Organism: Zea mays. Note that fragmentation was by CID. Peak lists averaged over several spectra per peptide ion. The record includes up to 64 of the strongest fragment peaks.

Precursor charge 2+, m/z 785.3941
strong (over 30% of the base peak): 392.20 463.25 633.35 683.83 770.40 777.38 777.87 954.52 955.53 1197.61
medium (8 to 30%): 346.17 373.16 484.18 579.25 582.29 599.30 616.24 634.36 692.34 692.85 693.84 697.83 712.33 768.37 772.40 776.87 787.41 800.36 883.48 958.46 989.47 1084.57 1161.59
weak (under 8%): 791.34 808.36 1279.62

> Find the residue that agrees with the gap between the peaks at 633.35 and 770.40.
The residue matching the gap of 137.05 is histidine (H), residue mass 137.06.

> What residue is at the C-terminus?
It is lysine (K).

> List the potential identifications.
WWNEALHGLATSGK, 0.99

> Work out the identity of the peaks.
373.16 is b2; 392.20 is y4; 463.25 is y5; 599.30 is y12++; 616.24 is b4; 633.35 is y7; 634.36 is y7 13C; 683.83 is b12++; 692.34 is y13++; 692.85 is y13++ 13C; 712.33 is b13++; 770.40 is y8; 776.87 is parent-NH3++; 777.38 is parent-NH3++ 13C; 777.87 is parent-NH3++ 13C2; 800.36 is b6; 883.48 is y9; 954.52 is y10; 955.53 is y10 13C; 1197.61 is y12; 1279.62 is b11

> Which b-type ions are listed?
b2, b4, b6, b11, b12 and b13.

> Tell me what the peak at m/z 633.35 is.
That's y7 at m/z 633.35, in other words the last 7 residues (GLATSGK), charge 1+.

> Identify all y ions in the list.
y4, y5, y7, y8, y9, y10, y12 and y13.